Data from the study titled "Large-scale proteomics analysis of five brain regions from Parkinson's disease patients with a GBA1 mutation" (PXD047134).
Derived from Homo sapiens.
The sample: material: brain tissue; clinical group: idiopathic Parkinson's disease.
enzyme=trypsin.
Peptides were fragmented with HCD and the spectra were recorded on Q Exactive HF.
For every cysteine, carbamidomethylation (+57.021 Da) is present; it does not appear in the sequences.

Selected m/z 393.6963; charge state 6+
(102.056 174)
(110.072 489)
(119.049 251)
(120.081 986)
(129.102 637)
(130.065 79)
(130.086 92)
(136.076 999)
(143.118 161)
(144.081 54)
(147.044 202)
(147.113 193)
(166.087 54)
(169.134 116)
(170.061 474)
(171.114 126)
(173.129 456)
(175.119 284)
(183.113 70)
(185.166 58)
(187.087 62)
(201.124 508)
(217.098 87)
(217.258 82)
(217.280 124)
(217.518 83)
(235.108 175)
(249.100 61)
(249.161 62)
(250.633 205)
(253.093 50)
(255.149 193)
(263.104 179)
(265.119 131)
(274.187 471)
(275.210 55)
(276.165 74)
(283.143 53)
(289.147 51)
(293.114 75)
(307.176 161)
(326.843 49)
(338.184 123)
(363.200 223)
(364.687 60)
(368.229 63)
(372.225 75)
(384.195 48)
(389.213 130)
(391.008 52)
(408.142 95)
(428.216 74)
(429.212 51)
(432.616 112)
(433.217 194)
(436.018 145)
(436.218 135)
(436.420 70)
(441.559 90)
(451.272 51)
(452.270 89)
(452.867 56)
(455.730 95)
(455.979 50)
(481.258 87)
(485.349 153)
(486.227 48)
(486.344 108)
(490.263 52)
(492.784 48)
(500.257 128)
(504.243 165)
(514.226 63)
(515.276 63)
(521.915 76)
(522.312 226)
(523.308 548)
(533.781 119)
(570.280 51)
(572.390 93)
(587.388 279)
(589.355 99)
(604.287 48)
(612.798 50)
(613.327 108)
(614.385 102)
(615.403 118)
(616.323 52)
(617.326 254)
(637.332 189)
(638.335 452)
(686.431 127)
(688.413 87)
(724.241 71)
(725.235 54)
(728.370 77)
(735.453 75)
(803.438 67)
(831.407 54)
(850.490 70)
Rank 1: YEDIKSKEEQELHDIHSTR
Confidence: 99%
Modified residues: none; Elemental formula: C100H157N29O37; Calculated mass: 2356.1295 Da; Precursor error: +2.0 ppm; Share of listed intensity explained: 24%; Bonds covered: 11 of 18; From protein: Neuronal membrane glycoprotein M6-a (GPM6A, P51674); Residues: 251-269; Organism: Homo sapiens
Peak annotations: 102.056 immonium E, 110.072 immonium H, 136.076 immonium Y, 175.119 y(1), 250.633 y(4)(2+), 265.119 a(2), 276.165 y(2), 289.147 y(7)(3+), 293.114 b(2), 307.176 y(5)(2+), 326.843 y(8)(3+), 338.184 internal IHS, 363.200 y(3), 364.687 y(6)(2+), 408.142 b(3), 433.217 y(7)(2+), 500.257 y(4), 570.280 y(14)(3+), 728.370 y(6)